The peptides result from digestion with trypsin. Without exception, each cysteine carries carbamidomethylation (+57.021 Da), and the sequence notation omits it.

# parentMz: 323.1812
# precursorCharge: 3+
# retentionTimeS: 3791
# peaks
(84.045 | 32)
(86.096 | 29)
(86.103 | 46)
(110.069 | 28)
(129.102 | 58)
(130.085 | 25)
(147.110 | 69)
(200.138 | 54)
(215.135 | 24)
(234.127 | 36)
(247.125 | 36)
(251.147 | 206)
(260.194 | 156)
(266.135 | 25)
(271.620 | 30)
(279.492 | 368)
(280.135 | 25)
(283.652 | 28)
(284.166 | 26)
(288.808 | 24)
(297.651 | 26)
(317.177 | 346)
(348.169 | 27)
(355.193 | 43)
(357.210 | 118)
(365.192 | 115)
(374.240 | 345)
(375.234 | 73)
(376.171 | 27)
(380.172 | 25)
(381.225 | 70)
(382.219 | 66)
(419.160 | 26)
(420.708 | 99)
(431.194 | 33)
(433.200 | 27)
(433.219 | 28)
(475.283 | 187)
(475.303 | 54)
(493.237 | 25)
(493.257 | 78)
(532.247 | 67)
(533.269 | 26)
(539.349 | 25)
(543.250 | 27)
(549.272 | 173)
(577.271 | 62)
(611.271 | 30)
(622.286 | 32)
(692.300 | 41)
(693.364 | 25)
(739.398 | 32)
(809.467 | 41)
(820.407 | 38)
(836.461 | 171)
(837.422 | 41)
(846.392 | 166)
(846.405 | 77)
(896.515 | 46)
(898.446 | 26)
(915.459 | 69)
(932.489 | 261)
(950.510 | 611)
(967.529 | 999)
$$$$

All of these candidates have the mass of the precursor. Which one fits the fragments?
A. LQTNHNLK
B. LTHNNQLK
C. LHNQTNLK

Option C. For the b and y ions, the match counts are 4 for A, 3 for B and 9 for C.

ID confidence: 99%
Peak identities: 967.529 (parent); 317.177 (parent-H2O^3+); 374.240 (y3); 251.147 (b2); 475.283 (y4); 260.194 (y2); 357.210 (y3-NH3); 365.192 (b3); 493.257 (b4); 147.110 (y1); 577.271 (b5-NH3); 129.102 (y1-H2O); 837.422 (y7-NH3); 247.125 (b4^2+); 84.045 (imm(Q-NH3)); 86.096 (imm(L/I)); 110.069 (imm(H)); 348.169 (b3-NH3); 297.651 (b5^2+); 130.085 (y1-NH3)